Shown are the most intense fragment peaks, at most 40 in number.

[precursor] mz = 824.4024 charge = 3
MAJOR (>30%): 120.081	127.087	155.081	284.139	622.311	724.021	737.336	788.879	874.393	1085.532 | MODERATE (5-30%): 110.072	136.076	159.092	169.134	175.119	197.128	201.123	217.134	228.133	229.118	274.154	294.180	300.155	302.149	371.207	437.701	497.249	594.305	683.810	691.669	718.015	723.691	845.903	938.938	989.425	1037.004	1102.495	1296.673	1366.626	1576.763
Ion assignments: 110.072 -> immonium H | 120.081 -> immonium F | 127.087 -> a2 | 136.076 -> immonium Y | 155.081 -> b2 | 159.092 -> immonium W | 169.134 -> int(PV-CO) | 175.119 -> y1 | 197.128 -> int(PV) | 201.123 -> int(LD-CO) | 229.118 -> int(LD) | 274.154 -> a3 | 284.139 -> b3-H2O | 294.180 -> int(PPV) | 302.149 -> b3 | 437.701 -> y6++ | 497.249 -> int(PVWN) | 594.305 -> int(PPVWN) | 622.311 -> y4 | 683.810 -> y10++ | 724.021 -> y17+++ | 737.336 -> y5 | 788.879 -> y12++ | 845.903 -> y13++ | 874.393 -> y6 | 938.938 -> y14++ | 989.425 -> y7 | 1037.004 -> y16++ | 1085.532 -> y17++ | 1102.495 -> y8 | 1366.626 -> y10 | 1576.763 -> y12
Putative peptide: GPFPPVWNPITYLDHN[Deamidated]NFWR 0.95
Formula: C120H159N29O29; Calculated monoisotopic mass: 2470.1859 Da; Precursor error: -0.2 ppm; Intensity explained: 89%; Bonds covered: 13 of 19; Species: Homo sapiens; Neutral mass: 2470.185 Da; Stretches of unproven order: G1-P2, P5-V6, P9-I10, T11-Y12, N17-W19

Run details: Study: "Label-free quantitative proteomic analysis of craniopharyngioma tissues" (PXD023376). Biological source: Homo sapiens. Recorded for this sample: material: tumor tissue; clinical group: adamantinomatous craniopharyngioma. Cleaved with trypsin. Peptides were fragmented with HCD and the spectra were recorded on Q Exactive Plus.